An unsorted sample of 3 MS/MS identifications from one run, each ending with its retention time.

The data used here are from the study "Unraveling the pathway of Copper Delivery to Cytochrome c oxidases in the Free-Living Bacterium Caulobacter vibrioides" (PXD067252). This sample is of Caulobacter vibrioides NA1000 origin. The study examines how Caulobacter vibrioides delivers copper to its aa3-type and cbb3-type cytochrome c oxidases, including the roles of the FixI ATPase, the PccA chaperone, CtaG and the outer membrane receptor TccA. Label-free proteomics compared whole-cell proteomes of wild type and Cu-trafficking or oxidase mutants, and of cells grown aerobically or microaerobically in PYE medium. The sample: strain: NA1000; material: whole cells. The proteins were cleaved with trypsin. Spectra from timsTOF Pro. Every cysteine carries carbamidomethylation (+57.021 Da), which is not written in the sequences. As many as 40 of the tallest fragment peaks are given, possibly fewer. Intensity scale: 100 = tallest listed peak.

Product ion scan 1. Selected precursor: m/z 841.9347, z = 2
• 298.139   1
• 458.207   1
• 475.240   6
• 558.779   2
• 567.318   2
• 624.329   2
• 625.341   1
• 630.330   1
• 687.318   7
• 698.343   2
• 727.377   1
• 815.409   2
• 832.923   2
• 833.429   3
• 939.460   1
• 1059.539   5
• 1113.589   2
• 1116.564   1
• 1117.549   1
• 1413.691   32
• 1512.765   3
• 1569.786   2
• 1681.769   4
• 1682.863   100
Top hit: IGVPEAGPFKPDHYR
Reliability: almost certain
Identified fragments:
| m/z | ion |
|---|---|
| 298.14 | PEA internal |
| 458.21 | y_3-NH3 |
| 475.24 | y_3 |
| 558.78 | y_9^2+ |
| 567.32 | b_6 |
| 624.33 | b_7 |
| 687.32 | y_5 |
| 698.34 | y_12-H2O^2+ |
| 815.41 | y_6 |
| 832.92 | precursor-H2O^2+ |
| 833.43 | precursor-NH3^2+ |
| 1059.54 | y_8 |
| 1116.56 | y_9 |
| 1413.69 | y_12 |
| 1512.77 | y_13 |
| 1569.79 | y_14 |
| 1682.86 | precursor |
Recorded at 35.0 min

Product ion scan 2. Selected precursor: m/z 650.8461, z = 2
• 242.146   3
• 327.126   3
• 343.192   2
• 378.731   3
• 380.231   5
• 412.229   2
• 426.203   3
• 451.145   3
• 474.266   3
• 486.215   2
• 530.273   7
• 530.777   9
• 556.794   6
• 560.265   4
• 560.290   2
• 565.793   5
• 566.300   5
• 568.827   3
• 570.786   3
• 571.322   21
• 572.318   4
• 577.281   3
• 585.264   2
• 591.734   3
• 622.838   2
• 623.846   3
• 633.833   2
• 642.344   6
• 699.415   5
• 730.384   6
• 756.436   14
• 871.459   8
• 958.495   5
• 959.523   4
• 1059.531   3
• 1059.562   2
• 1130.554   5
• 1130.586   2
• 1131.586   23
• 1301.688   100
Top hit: GIATSN[+0.9840]GKPAVER
Reliability: almost certain
Identified fragments:
| m/z | ion |
|---|---|
| 242.15 | b_3 |
| 343.19 | b_4 |
| 474.27 | y_4 |
| 530.27 | y_10^2+ |
| 530.78 | y_10^2+ 13C |
| 556.79 | y_11-H2O^2+ |
| 565.79 | y_11^2+ |
| 566.30 | y_11^2+ 13C |
| 571.32 | y_5 |
| 642.34 | precursor-NH3^2+ |
| 699.42 | y_6 |
| 730.38 | b_8 |
| 756.44 | y_7 |
| 871.46 | y_8 |
| 958.50 | y_9 |
| 1059.53 | y_10 |
| 1130.59 | y_11 |
Recorded at 17.0 min

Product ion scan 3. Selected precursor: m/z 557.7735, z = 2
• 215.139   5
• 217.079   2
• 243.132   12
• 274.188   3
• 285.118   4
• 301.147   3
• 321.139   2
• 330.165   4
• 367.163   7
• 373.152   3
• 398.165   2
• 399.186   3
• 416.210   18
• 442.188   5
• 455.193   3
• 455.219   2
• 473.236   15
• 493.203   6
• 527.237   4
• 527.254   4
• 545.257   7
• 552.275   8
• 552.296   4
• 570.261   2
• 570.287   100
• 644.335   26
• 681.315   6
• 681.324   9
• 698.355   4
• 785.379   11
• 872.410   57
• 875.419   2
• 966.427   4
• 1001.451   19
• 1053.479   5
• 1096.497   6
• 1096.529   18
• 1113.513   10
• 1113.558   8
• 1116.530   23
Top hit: LESSQPGPDGK
Reliability: almost certain
Identified fragments:
| m/z | ion |
|---|---|
| 215.14 | a_2 |
| 243.13 | b_2 |
| 301.15 | y_3-H2O |
| 330.17 | b_3 |
| 367.16 | PGPD internal |
| 399.19 | b_4-H2O |
| 416.21 | y_4 |
| 455.22 | y_5-H2O |
| 473.24 | y_5 |
| 527.25 | b_5-H2O |
| 545.26 | b_5 |
| 552.28 | y_6-H2O |
| 570.29 | y_6 |
| 681.32 | b_7-H2O |
| 698.36 | y_7 |
| 785.38 | y_8 |
| 872.41 | y_9 |
| 1001.45 | y_10 |
Recorded at 13.5 min